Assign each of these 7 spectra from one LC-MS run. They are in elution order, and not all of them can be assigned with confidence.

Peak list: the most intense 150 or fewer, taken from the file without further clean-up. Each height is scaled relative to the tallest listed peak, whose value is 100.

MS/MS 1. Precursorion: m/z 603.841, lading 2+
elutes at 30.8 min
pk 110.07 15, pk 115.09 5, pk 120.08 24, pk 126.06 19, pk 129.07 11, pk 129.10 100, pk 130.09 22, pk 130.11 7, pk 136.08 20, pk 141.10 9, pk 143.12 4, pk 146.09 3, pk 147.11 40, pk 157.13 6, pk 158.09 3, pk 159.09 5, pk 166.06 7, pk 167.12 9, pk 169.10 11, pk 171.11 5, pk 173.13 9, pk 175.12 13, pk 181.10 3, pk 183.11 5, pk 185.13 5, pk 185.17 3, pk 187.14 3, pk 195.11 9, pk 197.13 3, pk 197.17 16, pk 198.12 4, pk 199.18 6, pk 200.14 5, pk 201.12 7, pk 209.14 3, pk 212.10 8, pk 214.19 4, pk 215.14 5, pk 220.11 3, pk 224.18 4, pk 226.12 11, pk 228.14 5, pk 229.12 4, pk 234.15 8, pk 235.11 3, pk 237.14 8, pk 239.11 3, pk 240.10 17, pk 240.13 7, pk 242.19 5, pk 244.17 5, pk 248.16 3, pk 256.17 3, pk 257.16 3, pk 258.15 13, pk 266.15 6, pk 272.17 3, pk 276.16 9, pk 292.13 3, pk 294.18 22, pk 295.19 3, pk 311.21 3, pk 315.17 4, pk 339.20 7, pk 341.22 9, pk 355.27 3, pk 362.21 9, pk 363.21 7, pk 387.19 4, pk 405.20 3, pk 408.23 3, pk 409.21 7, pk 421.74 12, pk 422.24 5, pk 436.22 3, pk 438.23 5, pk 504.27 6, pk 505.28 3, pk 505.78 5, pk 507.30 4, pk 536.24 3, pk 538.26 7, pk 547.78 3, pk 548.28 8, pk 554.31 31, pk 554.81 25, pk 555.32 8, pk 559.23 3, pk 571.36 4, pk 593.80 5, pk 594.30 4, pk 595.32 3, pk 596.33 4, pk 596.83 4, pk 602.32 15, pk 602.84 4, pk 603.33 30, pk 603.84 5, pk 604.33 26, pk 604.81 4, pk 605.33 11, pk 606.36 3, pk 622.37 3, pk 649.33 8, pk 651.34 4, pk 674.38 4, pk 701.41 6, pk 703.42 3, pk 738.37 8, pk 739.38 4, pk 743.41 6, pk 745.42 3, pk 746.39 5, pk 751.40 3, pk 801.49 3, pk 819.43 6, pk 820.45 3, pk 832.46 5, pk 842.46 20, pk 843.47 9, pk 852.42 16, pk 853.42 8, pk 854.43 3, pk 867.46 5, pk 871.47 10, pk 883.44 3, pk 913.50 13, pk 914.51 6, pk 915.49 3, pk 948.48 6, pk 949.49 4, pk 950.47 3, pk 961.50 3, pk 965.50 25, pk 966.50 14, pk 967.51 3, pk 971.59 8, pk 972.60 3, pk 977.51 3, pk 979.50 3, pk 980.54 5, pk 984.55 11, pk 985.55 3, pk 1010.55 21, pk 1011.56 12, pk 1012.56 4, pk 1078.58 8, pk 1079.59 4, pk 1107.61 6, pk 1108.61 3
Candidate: unassigned

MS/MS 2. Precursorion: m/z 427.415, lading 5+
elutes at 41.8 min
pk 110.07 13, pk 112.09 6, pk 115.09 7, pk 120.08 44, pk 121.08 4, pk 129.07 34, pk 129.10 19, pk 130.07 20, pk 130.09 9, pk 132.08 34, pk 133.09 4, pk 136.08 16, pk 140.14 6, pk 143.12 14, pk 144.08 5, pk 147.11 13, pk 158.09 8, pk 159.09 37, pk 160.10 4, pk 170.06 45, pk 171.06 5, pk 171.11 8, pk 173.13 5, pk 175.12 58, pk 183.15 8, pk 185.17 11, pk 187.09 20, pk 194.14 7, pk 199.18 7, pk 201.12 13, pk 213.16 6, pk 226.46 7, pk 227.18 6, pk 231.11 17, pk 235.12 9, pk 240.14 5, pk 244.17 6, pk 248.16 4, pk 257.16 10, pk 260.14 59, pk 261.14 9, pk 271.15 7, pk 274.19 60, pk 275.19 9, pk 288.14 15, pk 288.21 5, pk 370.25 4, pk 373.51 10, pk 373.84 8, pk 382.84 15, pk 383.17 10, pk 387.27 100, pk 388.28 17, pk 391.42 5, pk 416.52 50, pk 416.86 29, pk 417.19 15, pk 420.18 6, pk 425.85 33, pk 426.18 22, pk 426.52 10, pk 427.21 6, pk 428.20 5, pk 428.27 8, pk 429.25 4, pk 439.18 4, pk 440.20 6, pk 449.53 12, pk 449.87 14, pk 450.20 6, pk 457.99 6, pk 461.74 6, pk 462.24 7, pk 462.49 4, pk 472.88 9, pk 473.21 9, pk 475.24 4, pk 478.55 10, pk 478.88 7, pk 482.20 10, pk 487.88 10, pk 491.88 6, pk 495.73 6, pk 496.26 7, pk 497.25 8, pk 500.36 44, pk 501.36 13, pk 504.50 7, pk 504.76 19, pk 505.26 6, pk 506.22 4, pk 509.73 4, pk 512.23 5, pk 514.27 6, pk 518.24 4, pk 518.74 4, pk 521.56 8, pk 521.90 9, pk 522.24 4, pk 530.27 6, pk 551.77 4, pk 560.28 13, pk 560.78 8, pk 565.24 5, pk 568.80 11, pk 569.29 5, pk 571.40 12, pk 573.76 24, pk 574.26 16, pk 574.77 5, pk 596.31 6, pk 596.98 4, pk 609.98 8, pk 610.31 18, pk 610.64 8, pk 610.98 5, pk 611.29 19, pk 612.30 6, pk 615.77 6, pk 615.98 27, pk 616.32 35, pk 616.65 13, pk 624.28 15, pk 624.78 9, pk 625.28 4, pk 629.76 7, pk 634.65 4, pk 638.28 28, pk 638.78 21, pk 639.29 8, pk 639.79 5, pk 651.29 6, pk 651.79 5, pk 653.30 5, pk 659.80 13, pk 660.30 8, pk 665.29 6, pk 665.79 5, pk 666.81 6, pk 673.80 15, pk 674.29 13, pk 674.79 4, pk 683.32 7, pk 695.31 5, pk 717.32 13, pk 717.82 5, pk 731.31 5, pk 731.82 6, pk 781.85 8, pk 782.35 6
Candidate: no confident match

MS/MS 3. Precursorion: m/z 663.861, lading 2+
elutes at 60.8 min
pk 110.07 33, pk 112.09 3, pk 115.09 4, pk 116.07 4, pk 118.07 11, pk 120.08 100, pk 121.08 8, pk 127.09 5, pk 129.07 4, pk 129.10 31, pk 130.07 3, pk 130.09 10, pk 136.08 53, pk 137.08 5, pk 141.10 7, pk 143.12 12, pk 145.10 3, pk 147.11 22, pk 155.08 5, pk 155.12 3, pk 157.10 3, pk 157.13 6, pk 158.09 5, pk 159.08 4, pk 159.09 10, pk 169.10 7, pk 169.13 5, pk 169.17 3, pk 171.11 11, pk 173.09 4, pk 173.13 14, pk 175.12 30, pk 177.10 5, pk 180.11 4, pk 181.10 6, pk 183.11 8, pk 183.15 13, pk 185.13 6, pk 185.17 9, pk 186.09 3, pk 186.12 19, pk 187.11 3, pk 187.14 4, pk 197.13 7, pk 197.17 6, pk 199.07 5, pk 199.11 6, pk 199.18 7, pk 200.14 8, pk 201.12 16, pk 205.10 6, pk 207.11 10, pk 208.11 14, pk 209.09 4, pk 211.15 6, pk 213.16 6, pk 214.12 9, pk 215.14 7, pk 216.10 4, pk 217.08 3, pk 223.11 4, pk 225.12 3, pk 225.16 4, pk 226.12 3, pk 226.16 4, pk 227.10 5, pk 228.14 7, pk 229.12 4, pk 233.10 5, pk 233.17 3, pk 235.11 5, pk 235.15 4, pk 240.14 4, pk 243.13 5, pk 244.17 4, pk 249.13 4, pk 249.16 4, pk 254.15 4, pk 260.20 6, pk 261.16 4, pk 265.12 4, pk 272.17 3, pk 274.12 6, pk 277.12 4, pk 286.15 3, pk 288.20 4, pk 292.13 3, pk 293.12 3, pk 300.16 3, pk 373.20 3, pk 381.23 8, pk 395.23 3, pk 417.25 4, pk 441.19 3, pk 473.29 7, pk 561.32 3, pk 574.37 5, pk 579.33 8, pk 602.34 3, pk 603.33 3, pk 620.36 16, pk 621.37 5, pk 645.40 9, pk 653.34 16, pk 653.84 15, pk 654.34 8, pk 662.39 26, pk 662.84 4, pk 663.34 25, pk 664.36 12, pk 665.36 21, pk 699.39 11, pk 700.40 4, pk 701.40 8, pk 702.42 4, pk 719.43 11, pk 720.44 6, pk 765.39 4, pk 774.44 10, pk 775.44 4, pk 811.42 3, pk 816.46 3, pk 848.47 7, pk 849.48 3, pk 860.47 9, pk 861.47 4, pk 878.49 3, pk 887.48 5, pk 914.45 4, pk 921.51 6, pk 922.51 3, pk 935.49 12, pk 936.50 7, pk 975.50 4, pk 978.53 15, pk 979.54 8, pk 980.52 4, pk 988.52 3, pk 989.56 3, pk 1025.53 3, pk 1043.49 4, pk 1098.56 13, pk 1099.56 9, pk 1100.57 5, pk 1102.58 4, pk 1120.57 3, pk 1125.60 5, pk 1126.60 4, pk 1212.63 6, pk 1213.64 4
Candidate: ISFGFEASNILK at M+1 [firm]
PTMs: none
Interpreted peaks: 147.11 is y1 +K, 260.20 is y2 +L, 774.44 is y7, 921.51 is y8 +F, 978.53 is y9 +G, 1125.60 is y10 +F, 1212.63 is y11 +S, 201.12 is b2 +IS, 129.10 is y1-H2O, 130.09 is y1-NH3, 183.11 is b2-H2O, 173.13 is a2, 274.12 is internal-SFG-H2O, 292.13 is internal-SFG, 120.08 is imm F, 121.08 is imm F 13C, 775.44 is y7 13C, 922.51 is y8 13C, 979.54 is y9 13C, 1126.60 is y10 13C, 1213.64 is y11 13C

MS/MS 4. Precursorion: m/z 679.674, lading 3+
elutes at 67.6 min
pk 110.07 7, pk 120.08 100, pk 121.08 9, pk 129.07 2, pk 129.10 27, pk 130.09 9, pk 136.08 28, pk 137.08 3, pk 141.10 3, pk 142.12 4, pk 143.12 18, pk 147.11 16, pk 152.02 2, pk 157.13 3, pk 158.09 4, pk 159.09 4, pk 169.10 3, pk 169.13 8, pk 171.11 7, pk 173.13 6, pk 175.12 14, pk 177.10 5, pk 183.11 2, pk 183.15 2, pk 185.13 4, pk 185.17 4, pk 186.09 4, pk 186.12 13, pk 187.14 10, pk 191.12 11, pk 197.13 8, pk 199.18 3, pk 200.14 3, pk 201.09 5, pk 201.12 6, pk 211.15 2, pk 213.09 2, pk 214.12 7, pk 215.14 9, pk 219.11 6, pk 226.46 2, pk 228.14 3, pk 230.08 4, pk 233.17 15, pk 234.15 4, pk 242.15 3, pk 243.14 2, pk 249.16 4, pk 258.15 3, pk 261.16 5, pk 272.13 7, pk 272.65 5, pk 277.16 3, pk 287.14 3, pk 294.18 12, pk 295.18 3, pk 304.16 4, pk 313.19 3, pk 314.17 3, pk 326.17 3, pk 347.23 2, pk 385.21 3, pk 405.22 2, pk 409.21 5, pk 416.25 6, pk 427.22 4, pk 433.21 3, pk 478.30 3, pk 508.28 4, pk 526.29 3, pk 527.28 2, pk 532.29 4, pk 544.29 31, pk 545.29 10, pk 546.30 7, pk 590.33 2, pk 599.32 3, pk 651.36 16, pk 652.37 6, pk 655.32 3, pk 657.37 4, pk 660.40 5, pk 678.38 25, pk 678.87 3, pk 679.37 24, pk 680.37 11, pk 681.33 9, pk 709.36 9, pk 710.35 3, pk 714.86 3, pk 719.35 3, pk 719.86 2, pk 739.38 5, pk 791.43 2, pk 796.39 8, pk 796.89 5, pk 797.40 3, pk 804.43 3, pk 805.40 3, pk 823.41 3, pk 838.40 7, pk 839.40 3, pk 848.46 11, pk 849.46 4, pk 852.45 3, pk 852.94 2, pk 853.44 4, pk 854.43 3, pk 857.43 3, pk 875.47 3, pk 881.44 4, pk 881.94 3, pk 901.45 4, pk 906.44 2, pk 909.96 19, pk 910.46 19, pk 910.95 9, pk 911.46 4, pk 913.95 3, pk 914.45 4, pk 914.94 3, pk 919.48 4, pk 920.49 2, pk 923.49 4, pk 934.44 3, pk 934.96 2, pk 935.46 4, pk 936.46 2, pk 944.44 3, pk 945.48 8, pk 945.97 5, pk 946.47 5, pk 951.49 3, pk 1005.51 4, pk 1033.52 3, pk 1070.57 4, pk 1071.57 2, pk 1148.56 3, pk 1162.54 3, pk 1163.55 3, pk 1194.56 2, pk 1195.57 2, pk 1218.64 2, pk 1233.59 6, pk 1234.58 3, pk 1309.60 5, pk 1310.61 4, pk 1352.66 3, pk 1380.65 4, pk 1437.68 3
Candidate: no confident match

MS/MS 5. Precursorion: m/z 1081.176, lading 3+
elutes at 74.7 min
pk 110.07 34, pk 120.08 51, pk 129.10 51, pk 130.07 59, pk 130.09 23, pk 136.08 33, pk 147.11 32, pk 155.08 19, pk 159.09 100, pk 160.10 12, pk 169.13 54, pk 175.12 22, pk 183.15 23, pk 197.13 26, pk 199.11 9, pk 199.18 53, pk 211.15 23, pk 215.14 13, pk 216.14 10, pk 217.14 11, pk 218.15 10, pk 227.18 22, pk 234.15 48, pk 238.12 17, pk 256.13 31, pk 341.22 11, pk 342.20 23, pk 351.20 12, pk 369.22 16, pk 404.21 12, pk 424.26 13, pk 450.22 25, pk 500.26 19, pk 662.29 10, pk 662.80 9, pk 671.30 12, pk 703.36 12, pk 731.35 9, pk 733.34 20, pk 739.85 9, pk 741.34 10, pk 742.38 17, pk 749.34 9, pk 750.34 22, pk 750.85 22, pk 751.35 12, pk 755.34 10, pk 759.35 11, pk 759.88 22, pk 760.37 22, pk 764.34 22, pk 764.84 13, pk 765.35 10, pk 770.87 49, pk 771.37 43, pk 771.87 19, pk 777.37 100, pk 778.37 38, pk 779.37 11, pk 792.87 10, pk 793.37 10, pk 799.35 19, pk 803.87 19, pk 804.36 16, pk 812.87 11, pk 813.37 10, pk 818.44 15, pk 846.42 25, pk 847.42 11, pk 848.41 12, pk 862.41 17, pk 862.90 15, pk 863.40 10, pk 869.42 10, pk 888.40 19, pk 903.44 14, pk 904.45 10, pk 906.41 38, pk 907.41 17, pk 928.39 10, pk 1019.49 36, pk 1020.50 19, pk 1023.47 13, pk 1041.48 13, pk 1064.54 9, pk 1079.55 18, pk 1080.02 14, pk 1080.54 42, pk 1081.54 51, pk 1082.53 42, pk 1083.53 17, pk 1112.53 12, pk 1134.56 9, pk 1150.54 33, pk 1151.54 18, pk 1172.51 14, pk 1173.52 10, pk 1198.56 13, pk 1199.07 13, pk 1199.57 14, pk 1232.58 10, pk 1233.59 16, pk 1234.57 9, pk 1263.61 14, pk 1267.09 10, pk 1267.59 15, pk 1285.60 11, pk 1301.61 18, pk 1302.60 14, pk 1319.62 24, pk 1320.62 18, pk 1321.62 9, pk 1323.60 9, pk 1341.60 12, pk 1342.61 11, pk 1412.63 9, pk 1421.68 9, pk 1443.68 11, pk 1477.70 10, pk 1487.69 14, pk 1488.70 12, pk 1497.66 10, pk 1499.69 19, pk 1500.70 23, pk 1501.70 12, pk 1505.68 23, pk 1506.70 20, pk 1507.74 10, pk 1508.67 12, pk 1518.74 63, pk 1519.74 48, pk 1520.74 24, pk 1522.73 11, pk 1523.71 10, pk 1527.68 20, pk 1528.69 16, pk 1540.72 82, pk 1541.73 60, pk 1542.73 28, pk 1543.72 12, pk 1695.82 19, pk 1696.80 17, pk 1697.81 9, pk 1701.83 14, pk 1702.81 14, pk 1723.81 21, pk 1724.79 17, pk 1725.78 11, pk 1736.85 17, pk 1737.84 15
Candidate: no reliable match

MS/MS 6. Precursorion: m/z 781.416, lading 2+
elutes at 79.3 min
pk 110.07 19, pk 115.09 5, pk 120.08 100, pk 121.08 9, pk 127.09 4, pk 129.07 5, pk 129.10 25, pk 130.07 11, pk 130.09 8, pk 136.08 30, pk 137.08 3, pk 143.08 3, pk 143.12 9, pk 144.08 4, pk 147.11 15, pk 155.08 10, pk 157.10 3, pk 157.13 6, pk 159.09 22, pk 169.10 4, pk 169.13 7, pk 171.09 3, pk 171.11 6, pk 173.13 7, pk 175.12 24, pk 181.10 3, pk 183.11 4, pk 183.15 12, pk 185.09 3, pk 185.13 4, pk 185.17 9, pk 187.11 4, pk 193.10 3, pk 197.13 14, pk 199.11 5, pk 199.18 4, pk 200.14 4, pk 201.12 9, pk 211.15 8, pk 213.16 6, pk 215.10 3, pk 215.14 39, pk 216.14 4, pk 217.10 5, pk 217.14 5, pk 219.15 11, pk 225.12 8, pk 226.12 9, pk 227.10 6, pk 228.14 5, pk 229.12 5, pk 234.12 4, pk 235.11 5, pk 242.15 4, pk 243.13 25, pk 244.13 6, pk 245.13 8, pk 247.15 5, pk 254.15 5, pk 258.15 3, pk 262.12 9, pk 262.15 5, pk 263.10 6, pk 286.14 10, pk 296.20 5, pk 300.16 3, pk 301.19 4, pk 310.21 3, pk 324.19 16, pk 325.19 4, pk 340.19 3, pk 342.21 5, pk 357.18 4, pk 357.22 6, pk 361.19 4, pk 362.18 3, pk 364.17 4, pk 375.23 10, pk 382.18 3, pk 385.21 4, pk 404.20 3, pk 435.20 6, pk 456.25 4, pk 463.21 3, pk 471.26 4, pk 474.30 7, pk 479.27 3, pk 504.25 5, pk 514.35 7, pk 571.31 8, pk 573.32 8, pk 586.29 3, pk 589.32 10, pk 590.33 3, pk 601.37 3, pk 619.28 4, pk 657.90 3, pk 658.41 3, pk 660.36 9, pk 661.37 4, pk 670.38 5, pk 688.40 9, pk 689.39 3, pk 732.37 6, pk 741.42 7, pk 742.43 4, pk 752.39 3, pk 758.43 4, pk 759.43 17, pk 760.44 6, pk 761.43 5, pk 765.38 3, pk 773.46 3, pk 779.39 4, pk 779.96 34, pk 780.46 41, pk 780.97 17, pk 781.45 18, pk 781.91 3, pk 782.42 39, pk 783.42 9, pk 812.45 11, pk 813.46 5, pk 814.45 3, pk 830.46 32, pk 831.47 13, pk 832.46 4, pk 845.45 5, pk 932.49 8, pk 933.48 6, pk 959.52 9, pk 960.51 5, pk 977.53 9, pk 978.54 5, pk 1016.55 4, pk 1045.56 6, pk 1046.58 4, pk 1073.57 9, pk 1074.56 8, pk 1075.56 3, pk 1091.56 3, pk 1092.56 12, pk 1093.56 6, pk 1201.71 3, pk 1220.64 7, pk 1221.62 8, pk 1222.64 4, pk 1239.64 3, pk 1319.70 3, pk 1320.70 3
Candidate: unknown

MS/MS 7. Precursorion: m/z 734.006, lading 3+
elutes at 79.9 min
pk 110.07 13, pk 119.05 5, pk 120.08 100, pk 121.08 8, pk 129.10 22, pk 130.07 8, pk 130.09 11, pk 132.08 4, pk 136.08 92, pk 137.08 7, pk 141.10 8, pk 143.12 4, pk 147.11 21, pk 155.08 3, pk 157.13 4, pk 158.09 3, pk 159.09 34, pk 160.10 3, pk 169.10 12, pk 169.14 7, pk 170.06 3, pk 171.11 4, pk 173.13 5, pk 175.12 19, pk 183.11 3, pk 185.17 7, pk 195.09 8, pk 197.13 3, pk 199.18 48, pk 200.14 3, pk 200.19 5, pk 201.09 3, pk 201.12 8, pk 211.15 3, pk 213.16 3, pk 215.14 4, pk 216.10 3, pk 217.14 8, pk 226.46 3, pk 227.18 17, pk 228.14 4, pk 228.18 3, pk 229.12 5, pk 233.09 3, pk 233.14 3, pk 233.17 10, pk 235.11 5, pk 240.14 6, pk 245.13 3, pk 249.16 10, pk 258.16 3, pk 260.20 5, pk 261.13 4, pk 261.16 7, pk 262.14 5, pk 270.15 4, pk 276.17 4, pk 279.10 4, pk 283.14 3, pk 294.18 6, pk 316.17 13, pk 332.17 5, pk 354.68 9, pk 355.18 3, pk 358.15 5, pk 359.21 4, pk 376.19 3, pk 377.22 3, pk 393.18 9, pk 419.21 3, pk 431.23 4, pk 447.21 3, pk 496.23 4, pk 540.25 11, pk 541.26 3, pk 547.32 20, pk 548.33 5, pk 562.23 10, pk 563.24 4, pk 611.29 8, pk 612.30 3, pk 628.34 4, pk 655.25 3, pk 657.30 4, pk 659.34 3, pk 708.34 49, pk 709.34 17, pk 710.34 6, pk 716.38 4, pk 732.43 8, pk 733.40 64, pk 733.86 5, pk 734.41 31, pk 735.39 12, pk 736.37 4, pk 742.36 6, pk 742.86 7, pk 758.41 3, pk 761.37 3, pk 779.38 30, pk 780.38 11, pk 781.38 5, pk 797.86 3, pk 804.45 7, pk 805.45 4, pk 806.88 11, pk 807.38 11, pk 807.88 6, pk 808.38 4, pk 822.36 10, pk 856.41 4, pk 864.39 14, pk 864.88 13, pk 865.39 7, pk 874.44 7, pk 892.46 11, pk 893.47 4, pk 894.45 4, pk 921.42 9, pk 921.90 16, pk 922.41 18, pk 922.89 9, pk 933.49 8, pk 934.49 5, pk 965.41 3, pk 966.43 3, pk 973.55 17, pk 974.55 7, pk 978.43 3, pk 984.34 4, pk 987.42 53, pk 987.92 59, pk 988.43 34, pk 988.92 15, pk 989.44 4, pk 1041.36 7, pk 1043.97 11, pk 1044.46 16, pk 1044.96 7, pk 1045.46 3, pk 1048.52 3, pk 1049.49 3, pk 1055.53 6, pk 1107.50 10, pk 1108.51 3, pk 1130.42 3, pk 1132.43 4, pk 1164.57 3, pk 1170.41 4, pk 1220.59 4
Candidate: LLMDDEGLGWDEAWGITTR plus a sodium ion in place of a proton (+21.982 Da), site not determined [good]
Interpreted peaks: 175.12 is y1 +R, 276.17 is y2 +T, 377.22 is y3 +T, 547.32 is y5 +GI, 804.45 is y7 +AW, 933.49 is y8 +E, 657.30 is y11++ +GWD(na), 742.36 is y13++ +GL, 806.88 is y14++ +E, 864.39 is y15++ +D, 921.90 is y16++ +D, 987.42 is y17++ +M, 1043.97 is y18++ +L, 227.18 is b2 +LL, 158.09 is y1-NH3, 258.16 is y2-H2O, 359.21 is y3-H2O, 716.38 is y6-NH3, 797.86 is y14-H2O++, 978.43 is y17-H2O++, 199.18 is a2, 228.14 is internal-GLG, 159.09 is imm W, 160.10 is imm W 13C, 200.19 is a2 13C, 228.18 is b2 13C, 548.33 is y5 13C, 742.86 is y13++ 13C, 805.45 is y7 13C, 807.38 is y14++ 13C, 807.88 is y14++ 13C2, 808.38 is y14++ 13C3, 922.41 is y16++ 13C, 934.49 is y8 13C, 987.92 is y17++ 13C, 988.43 is y17++ 13C2, 988.92 is y17++ 13C3

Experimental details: The proteins had been digested by trypsin. Fragmented by HCD.